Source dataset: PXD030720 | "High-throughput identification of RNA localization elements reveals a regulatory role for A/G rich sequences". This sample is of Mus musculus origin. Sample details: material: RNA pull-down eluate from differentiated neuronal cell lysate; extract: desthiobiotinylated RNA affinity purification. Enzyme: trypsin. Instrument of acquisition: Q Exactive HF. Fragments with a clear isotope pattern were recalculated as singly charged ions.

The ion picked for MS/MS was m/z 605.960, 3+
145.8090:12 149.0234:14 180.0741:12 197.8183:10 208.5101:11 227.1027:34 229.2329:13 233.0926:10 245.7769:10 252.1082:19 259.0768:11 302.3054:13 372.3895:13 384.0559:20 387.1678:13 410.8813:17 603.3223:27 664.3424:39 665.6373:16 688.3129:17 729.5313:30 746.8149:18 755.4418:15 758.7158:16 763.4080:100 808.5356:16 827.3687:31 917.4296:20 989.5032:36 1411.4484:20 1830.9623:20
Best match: NHIEDFAPEVAW[Dioxidation]VTR
Probability: 35%
Measured neutral mass: 1814.858 Da
Fragment ions:
  763.41 y6
  664.34 y5
  989.50 y8
  827.37 b7
  252.11 b2